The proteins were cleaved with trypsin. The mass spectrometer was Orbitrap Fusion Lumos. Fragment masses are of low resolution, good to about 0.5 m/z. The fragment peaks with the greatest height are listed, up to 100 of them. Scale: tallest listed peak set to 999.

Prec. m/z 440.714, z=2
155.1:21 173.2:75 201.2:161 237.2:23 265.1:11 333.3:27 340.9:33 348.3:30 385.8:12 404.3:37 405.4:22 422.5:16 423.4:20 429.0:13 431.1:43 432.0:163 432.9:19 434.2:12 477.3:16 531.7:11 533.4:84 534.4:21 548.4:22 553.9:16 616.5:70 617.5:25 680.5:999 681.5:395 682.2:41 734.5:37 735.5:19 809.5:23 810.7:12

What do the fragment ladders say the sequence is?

Given a precursor m/z of 440.714 and a charge of 2+, the neutral mass equals 879.413 Da.

y-ion ladder, read starting at the C-terminus, from H2O plus a proton (19.018):
y2 333.3: +314.3 = a gap (could be K/Q + W, in either order)
y3 404.3: +71.0 = A
y4 533.4: +129.1 = E
y5 680.5: +147.1 = F
y6 809.5: +129.0 = E
Subtracting the last y ion from MH+: 70.9 = A

Reading the b ions from the N-terminus, with a proton (1.007) as the start:
b2 201.2: +200.2 = a gap (could be A + E, or C + P, or L/I + S, or T + V, in either order)
b3 348.3: +147.1 = F
b4 477.3: +129.0 = E
b5 548.4: +71.1 = A
b6 734.5: +186.1 = W
Final b -> MH+ less water: 127.9 = K/Q

The matched peptide is AEFEAWK, calculated mass 879.413 Da. Note that the steps do not separate K from Q.

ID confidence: 99%
Matched peaks: 173.2 a2, 201.2 b2, 333.3 y2, 340.9 y5^2, 348.3 b3, 404.3 y3, 432.0 prec-H2O^2, 477.3 b4, 533.4 y4, 534.4 y4+i, 548.4 b5, 680.5 y5, 681.5 y5+i, 734.5 b6, 735.5 b6+i, 809.5 y6, 810.7 y6+i